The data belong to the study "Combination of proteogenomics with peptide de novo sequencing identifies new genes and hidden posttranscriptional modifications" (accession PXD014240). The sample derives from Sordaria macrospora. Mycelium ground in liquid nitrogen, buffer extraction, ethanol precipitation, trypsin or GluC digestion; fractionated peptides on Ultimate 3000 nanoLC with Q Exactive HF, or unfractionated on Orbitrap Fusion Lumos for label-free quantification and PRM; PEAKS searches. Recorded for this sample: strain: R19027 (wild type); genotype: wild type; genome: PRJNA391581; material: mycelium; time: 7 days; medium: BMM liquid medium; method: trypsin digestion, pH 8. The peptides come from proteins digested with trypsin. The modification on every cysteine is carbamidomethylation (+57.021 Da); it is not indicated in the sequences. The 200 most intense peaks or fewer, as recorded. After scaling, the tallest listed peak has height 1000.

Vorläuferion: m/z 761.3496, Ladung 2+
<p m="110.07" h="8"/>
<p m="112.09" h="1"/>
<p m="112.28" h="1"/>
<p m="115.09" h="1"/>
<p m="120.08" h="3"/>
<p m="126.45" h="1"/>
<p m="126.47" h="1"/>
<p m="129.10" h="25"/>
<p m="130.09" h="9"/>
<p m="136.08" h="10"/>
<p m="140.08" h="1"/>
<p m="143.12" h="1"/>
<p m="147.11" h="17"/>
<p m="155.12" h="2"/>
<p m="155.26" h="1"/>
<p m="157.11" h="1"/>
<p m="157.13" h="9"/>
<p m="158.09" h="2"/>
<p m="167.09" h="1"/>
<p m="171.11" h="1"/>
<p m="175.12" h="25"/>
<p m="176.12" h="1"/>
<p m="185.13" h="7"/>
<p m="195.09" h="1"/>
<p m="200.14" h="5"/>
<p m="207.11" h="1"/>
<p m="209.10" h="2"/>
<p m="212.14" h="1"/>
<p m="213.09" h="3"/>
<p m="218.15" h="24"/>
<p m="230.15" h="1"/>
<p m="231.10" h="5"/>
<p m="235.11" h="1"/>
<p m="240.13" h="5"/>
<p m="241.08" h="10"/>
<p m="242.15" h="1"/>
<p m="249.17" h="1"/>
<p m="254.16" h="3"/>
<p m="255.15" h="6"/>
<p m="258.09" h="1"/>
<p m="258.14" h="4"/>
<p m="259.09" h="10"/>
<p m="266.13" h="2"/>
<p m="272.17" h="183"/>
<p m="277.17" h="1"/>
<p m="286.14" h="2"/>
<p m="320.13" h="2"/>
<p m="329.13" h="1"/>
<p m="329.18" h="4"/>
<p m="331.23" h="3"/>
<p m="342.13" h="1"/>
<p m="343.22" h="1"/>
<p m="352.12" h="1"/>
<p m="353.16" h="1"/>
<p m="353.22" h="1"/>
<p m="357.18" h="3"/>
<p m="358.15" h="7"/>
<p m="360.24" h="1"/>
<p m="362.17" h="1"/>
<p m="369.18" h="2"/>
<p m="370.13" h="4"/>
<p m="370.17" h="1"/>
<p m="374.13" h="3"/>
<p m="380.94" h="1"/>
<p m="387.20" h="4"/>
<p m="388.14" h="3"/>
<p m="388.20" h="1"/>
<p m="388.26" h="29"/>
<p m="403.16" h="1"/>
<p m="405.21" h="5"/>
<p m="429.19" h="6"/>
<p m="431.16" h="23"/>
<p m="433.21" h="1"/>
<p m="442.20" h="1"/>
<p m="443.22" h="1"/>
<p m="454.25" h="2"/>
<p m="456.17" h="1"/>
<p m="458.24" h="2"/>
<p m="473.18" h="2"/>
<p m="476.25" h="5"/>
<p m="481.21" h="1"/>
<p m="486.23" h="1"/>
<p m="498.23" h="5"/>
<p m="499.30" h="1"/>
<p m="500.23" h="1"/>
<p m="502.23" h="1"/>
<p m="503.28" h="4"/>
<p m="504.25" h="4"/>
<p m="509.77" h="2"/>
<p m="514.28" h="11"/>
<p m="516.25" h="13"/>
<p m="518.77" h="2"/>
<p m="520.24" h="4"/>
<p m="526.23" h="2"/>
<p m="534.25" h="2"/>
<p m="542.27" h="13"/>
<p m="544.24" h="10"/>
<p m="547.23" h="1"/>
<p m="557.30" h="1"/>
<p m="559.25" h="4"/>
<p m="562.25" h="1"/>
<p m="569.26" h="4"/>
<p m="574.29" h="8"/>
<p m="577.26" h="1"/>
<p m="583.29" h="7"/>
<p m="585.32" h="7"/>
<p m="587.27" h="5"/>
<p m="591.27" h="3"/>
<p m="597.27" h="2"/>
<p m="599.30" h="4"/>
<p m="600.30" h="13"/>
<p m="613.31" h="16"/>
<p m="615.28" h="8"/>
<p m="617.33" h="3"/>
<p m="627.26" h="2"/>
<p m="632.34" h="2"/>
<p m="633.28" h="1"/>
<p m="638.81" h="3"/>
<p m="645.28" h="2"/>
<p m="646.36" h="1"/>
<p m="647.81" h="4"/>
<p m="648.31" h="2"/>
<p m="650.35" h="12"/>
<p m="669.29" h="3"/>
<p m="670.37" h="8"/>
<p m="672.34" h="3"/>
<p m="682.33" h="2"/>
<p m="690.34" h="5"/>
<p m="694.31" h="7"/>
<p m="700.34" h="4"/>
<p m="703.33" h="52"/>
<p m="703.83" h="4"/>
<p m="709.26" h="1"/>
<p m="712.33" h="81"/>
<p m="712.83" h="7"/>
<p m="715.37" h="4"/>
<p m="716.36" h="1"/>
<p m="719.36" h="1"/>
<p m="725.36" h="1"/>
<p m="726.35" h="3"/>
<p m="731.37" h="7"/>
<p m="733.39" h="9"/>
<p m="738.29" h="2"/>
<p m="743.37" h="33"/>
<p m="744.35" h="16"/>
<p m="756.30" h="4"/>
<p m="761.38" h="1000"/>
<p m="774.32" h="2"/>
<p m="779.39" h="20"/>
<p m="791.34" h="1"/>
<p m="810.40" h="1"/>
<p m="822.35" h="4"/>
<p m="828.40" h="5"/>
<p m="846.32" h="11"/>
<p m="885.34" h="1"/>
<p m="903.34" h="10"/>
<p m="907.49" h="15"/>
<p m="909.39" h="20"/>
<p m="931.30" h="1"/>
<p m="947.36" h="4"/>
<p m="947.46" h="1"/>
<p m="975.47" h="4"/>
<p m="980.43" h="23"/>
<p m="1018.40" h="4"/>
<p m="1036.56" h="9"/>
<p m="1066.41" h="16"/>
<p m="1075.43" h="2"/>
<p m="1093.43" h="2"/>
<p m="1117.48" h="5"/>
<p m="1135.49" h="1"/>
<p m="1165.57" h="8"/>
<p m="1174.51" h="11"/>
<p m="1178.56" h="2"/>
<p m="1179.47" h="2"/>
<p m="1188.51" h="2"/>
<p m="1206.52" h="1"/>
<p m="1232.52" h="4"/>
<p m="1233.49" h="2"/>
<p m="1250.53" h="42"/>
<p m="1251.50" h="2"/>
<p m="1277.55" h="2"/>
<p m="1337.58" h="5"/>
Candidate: AIYGHASQFCDPR
Posterior probability: 99%
Alternative assignments: none close
Chemical formula: C66H96N20O20S; Theoretical neutral mass: 1520.6830 Da; Precursor mass error: +1.1 ppm; Matched intensity: 21%; Protein match: Pre-mRNA-splicing factor SYF1 (SMACR_03797, A0A8S9A7B1); Location: 696-708; Observed mass: 1520.685 Da; Residues the ladder does not order: A1-I2
Fragment annotation: 110.07 -> immonium H, 112.09 -> immonium R-NH3, 120.08 -> immonium F, 136.08 -> immonium Y, 157.11 -> y1-H2O+, 157.13 -> a2+, 158.09 -> y1-NH3+, 175.12 -> y1+, 176.12 -> y1+ M+1, 185.13 -> b2+, 254.16 -> y2-H2O+, 255.15 -> y2-NH3+, 266.13 -> GHA internal, 272.17 -> y2+, 358.15 -> YGH internal, 370.17 -> y3-NH3+, 387.20 -> y3+, 405.21 -> b4+, 429.19 -> YGHA internal, 514.28 -> a5+, 542.27 -> b5+, 547.23 -> y4+, 559.25 -> y9++, 585.32 -> a6+, 613.31 -> b6+, 669.29 -> y11++, 682.33 -> b7-H2O+, 700.34 -> b7+, 822.35 -> y6+, 828.40 -> b8+, 909.39 -> y7+, 975.47 -> b9+, 980.43 -> y8+, 1117.48 -> y9+, 1135.49 -> b10+, 1174.51 -> y10+, 1232.52 -> b11-H2O+, 1233.49 -> b11-NH3+, 1250.53 -> b11+, 1337.58 -> y11+